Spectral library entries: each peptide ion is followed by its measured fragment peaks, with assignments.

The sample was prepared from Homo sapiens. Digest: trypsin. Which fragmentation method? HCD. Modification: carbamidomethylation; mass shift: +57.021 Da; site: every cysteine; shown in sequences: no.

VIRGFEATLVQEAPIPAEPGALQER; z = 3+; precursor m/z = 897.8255
#1 '101.071' '42' Imm-Q
#2 '102.055' '24' Imm-E
#3 '110.071' '19'
#4 '120.081' '60' Imm-F
#5 '129.102' '15'
#6 '136.076' '25'
#7 '141.102' '63' int AP-CO
#8 '147.112' '14'
#9 '169.097' '144' int AP
#10 '175.119' '45' y1
#11 '183.150' '145' int PI-CO
#12 '185.128' '16' int AL
#13 '185.165' '12' a2
#14 '201.087' '16' int EA
#15 '211.145' '37' int PI
#16 '213.159' '18' b2
#17 '215.139' '15' int TL
#18 '228.135' '69' int VQ
#19 '230.114' '25' int QE-CO
#20 '240.098' '20' int QE-H2O
#21 '241.082' '30'
#22 '246.156' '20'
#23 '258.109' '135' int QE
#24 '270.144' '21'
#25 '291.390' '12'
#26 '298.140' '157' int EAP
#27 '303.896' '19'
#28 '311.135' '28' int QEA-H2O
#29 '312.118' '25'
#30 '329.146' '85' int QEA
#31 '340.149' '15'
#32 '341.219' '14' int LVQ
#33 '357.178' '52' int VQE
#34 '385.712' '49' y7(2+)
#35 '428.213' '16' int VQEA
#36 '428.738' '47' b8-H2O(2+)
#37 '432.219' '30' y3
#38 '437.743' '33' b8(2+)
#39 '450.235' '14' y8(2+)
#40 '480.287' '21'
#41 '485.279' '90' b9-H2O(2+)
#42 '494.286' '71' b9(2+)
#43 '534.278' '247' y10(2+)
#44 '543.819' '52' b10(2+)
#45 '545.304' '28' y4
#46 '566.294' '15'
#47 '607.850' '37' b11(2+)
#48 '616.338' '16' y5
#49 '639.348' '14' y12(2+)
#50 '663.365' '24' b12-H2O(2+)
#51 '672.370' '120' b12(2+)
#52 '674.864' '16' y13(2+)
#53 '694.332' '14'
#54 '699.382' '15' b13-NH3(2+)
#55 '702.394' '45' b6
#56 '753.389' '27' y7-NH3
#57 '770.416' '551' y7
#58 '773.430' '48' b7
#59 '795.377' '18'
#60 '846.482' '17' a8
#61 '856.469' '64' b8-H2O
#62 '874.481' '146' b8
#63 '881.453' '13' y8-H2O
#64 '889.408' '16'
#65 '899.457' '86' y8
#66 '959.570' '56' a9
#67 '969.556' '16' b9-H2O
#68 '970.493' '68' y9
#69 '987.563' '342' b9
#70 '1049.537' '19' y10-H2O
#71 '1050.529' '35' y10-NH3
#72 '1058.638' '77' a10
#73 '1067.549' '1000' y10
#74 '1086.631' '329' b10
#75 '1180.637' '46' y11
#76 '1214.690' '60' b11
#77 '1277.687' '838' y12
#78 '1315.737' '38' a12
#79 '1343.733' '141' b12
#80 '1348.722' '79' y13
#81 '1386.778' '72' a13
#82 '1414.771' '286' b13
#83 '1477.770' '31' y14
#84 '1596.911' '75' a15
#85 '1605.818' '17' y15
#86 '1624.908' '95' b15
Probability correct: 99%